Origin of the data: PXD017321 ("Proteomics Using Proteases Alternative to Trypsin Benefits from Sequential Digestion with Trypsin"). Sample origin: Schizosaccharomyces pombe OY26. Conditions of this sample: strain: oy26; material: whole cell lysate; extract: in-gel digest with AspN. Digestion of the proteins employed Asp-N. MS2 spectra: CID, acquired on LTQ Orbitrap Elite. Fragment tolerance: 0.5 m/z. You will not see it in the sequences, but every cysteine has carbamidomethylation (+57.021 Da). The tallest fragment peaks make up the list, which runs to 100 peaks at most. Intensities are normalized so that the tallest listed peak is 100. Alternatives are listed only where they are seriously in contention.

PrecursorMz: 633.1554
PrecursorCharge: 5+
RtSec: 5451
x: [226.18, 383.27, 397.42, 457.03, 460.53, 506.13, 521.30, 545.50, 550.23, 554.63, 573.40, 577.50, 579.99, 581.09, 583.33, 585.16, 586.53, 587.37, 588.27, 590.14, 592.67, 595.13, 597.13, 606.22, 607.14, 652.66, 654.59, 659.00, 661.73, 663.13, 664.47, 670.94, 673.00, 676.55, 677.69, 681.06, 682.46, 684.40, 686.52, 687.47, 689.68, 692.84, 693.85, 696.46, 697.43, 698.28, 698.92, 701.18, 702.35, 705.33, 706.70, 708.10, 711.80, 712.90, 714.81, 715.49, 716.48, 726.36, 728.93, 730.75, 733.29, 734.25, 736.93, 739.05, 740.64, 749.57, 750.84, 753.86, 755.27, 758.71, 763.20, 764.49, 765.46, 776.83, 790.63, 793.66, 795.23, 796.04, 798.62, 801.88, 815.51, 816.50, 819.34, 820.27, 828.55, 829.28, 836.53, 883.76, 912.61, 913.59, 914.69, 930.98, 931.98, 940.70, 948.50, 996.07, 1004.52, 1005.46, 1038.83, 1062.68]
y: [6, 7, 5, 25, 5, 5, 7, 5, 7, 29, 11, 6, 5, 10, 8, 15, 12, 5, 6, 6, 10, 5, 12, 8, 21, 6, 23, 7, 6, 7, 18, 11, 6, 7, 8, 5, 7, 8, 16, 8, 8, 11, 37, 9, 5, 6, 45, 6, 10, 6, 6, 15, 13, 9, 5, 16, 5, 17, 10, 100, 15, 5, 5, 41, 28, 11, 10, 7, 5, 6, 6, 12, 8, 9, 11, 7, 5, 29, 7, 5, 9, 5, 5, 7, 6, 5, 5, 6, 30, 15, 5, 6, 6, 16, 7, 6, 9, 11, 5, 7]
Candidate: DKKGSYVGIHSTGFRDFLLKPELLRAIT
Match confidence: 99%
Alternatives: nothing close
Mods: none | Molecular formula: C145H233N39O40 | Calculated monoisotopic mass: 3160.7397 Da | Intensity explained: 24% | Bonds covered: 6 of 27 | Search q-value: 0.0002 | Source protein: ATP-dependent RNA helicase uap56 (uap56, O13792) | Position in protein: 40-67 | Organism: Schizosaccharomyces pombe | Neutral mass: 3160.741 Da
Explained peaks:
ion	m/z
y8^2	457.03
y5	573.40
y6	686.52
y6 iso1	687.47
b14-H2O^2 or b14-NH3^2	730.75
y19^3	739.05
y7	815.51
y7 iso1	816.50
y8	912.61
y8 iso1	913.59
b18^2	1005.46